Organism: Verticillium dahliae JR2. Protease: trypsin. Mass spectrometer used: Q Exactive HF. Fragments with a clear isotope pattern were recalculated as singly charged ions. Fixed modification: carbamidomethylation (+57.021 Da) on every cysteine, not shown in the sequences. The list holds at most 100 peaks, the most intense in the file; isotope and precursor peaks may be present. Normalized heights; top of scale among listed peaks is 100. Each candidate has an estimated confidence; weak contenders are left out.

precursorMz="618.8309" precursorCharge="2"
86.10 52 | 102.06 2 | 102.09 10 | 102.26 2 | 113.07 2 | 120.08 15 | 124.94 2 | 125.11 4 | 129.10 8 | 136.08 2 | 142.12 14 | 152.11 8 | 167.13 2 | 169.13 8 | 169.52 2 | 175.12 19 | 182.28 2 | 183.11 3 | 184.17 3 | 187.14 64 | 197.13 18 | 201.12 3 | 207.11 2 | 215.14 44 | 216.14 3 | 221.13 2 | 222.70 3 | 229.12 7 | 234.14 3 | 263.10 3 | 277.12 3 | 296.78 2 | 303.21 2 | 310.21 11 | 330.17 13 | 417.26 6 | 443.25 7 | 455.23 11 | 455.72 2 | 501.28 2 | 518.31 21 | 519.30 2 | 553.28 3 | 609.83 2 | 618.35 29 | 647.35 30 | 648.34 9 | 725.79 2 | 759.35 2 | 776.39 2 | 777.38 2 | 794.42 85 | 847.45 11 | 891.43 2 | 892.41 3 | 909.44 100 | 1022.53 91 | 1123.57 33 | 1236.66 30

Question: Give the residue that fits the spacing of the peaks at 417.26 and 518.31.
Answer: It works out to 101.05, which fits threonine (T) (residue mass 101.05).

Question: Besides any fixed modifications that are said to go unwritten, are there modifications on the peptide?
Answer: No.

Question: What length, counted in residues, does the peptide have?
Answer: Residue count: 10.

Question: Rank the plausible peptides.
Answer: LTLDFETNKR
Probability: 0.99

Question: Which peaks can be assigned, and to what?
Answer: L/I immonium (86.10), E immonium (102.06), F immonium (120.08), y1 (175.12), a2 (187.14), b2-18 (197.13), LD-28 internal (201.12), b2 (215.14), b2+i (216.14), LD internal (229.12), DF internal (263.10), FE internal (277.12), y2 (303.21), b3-18 (310.21), TLD internal (330.17), y3 (417.26), b4 (443.25), y7^2 (455.23), y4-17 (501.28), y4 (518.31), y9-18^2 (553.28), p-18^2 (609.83), y5 (647.35), y6 (794.42), y7-18 (891.43), y7-17 (892.41), y7 (909.44), y8 (1022.53), y9 (1123.57), p (1236.66)

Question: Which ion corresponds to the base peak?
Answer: Peak at m/z 909.44, assigned y7: the last 7 residues (DFETNKR), charge 1+.

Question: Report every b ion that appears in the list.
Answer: b2 and b4.